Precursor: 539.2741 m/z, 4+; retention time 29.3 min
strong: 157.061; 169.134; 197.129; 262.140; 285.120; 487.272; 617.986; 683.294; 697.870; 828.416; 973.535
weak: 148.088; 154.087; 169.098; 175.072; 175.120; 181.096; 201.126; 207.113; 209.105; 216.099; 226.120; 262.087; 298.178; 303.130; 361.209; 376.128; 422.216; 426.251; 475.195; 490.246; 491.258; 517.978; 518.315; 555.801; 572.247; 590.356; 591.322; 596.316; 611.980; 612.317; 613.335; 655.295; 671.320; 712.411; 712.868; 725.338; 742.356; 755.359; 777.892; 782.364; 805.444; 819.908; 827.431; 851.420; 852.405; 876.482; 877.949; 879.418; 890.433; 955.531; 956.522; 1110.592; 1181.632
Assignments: 262.14: y2 +DK; 361.21: y3 +V; 590.36: y5 +TK; 805.44: y7 +TN; 876.48: y8 +A; 973.54: y9 +P; 487.27: y9(2+); 1110.59: y10 +H; 555.80: y10(2+); 1181.63: y11 +A; 591.32: y11(2+); 697.87: y13(2+) +NV; 777.89: y14(2+) +C(cam); 828.42: y15(2+) +T; 877.95: y16(2+) +V; 617.99: y17(3+) +P; 175.07: b2 +SS; 303.13: b3 +Q; 955.53: y9-H2O; 819.91: y15-NH3(2+); 157.06: b2-H2O; 285.12: b3-H2O; 169.10: internal-PA; 169.13: internal-PV-CO; 197.13: internal-PV; 201.13: internal-VT; 209.11: internal-AH; 216.10: internal-SQ; 226.12: internal-QP; 262.09: internal-TC(cam); 298.18: internal-PVT; 376.13: internal-TC(cam)N; 422.22: internal-NVAH; 572.25: internal-PVTC(cam)N; 613.34: internal-PATNTK; 671.32: internal-PVTC(cam)NV
Sequence: SSQPVTC(cam)NVAHPATNTKVDK
Confidence: 99%
PTMs: carbamidomethylation on C7
Formula: C89H148N28O32S
Intensity explained: 69%
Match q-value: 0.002
Neutral mass: 2153.067 Da

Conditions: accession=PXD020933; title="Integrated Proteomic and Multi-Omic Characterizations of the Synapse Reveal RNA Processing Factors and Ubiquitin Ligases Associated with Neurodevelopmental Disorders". Species in the dataset: Homo sapiens and Mus musculus. The study maps the composition of the excitatory synapse by proteomics of postsynaptic density (PSD) preparations from human iPSC-derived induced neurons and third-trimester fetal human cortex. It also maps the interactors of the neurodevelopmental disorder proteins CUL3 and DDX3X by immunoprecipitation from adult mouse cortex, with IgG as control. PSD fractionation (sucrose/Triton/deoxycholate) or antibody immunoprecipitation from cortex lysate; SDS-PAGE, gel slices trypsin-digested, peptides extracted, stage-tip desalting; nanoLC (EASY-nLC1200) on Q Exactive Plus Orbitrap. Experimental condition: material: cortex; genotype: wild type; treatment: immunoprecipitation with anti-CUL3; time: adult; extract: immunoprecipitate. Enzymatic digestion was performed using trypsin. How were the ions fragmented? By HCD.